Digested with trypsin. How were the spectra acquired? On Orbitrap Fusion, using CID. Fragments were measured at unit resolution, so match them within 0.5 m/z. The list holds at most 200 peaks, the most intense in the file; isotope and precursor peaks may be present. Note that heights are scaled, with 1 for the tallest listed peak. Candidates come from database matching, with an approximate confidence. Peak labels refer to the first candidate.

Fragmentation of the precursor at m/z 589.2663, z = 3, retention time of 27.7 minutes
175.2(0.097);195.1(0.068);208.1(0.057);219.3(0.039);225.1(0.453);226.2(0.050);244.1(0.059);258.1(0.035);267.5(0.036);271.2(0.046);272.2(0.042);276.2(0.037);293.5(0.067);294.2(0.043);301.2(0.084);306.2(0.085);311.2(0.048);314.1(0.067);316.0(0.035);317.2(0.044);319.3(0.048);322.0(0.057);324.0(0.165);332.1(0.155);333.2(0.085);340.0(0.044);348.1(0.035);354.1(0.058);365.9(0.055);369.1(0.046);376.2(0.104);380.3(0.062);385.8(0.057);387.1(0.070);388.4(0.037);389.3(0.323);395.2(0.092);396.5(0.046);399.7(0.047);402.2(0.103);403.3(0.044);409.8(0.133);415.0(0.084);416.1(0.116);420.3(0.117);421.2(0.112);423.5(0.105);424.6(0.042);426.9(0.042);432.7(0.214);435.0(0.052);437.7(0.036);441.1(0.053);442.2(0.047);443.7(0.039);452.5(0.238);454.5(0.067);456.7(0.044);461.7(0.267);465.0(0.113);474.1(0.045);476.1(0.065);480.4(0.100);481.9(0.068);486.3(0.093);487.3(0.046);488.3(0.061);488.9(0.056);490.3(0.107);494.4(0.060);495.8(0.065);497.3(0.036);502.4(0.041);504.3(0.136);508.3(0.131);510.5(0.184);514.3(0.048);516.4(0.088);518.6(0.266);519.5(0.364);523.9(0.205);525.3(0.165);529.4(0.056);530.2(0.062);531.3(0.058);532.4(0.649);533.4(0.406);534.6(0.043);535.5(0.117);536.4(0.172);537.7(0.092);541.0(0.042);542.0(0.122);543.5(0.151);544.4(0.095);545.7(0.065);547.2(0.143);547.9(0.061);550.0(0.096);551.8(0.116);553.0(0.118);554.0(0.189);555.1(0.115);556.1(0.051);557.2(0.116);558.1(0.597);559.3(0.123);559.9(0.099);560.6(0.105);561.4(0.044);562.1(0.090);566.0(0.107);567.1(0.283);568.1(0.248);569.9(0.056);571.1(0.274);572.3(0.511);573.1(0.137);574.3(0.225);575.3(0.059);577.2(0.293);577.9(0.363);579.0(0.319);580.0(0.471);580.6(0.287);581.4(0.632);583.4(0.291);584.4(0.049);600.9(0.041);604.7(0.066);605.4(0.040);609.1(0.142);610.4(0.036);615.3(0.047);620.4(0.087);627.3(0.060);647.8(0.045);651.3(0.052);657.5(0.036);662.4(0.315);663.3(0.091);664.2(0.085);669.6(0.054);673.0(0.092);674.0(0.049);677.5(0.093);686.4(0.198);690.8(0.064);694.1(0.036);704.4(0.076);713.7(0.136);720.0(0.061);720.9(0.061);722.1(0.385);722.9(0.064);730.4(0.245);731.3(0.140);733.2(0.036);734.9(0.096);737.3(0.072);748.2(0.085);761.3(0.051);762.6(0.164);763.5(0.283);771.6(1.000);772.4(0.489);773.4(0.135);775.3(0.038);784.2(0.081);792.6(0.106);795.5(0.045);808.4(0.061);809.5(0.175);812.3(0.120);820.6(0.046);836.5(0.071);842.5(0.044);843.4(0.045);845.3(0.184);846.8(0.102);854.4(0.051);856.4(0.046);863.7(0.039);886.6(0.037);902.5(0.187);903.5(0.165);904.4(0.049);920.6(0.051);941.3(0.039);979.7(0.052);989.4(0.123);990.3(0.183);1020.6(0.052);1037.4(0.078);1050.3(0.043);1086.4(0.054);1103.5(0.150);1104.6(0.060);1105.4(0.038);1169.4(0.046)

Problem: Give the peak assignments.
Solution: y2 276.2, y4 420.3, y5 583.4, y6 730.4, y7 845.3, y8 902.5, y9 989.4, y10 1103.5, y12^2+ 686.4, y13^2+ 722.1, y14^2+ 771.6, b2 225.1, b4 395.2, b5 532.4, b7^2+ 389.3, b8^2+ 432.7, b3-H2O 306.2, y5 isotope 584.4, y6 isotope 731.3, y10 isotope 1104.6

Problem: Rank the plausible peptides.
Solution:
#1 SHVAHMNSGDFYGSEK	99%

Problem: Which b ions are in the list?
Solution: b2, b4, b5, b7 and b8.

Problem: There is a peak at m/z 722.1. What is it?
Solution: m/z 722.1 represents y13^2+, namely the last 13 residues (AHMNSGDFYGSEK), charge 2+.

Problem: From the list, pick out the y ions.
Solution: y2, y4, y5, y6, y7, y8, y9, y10, y12, y13 and y14.